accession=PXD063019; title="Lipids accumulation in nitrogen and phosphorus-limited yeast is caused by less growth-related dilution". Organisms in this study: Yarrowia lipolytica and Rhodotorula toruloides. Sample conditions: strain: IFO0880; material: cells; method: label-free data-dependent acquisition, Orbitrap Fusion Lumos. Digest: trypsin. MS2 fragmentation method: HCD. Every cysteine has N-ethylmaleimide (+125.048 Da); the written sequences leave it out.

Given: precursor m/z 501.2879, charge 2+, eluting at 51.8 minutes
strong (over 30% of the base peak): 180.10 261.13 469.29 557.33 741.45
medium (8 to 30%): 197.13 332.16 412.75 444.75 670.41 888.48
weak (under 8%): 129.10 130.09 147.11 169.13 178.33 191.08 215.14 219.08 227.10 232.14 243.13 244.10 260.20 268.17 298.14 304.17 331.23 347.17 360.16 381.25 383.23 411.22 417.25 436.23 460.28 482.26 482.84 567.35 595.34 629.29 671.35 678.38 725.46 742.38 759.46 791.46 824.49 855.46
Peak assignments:
147.11,y1 +K
260.20,y2 +L
331.23,y3 +A
460.28,y4 +E
557.33,y5 +P
670.41,y6 +L
741.45,y7 +A
888.48,y8 +M(ox)
444.75,y8²⁺
261.13,b2 +LM(ox)
332.16,b3 +A
671.35,b6 +LPE
742.38,b7 +A
855.46,b8 +L
129.10,y1-H2O
130.09,y1-NH3
824.49,y8-CH4SO
412.75,y8-CH4SO²⁺
436.23,y8-NH3²⁺
197.13,b2-CH4SO
268.17,b3-CH4SO
381.25,b4-CH4SO
678.38,b7-CH4SO
791.46,b8-CH4SO
304.17,a3
469.29,parent-CH4SO²⁺
191.08,M(ox)A-CO internal
219.08,M(ox)A internal
227.10,PE internal
298.14,PEA internal
411.22,ALPE internal
ID: LM(ox)ALPEALK [confident, 99%]
Modified residues: oxidation on M2 | Elemental formula: C45H80N10O13S | Monoisotopic mass: 1000.5627 Da | Precursor error: -1.5 ppm | Share of listed intensity explained: 80% | Precursor neutral mass: 1000.561 Da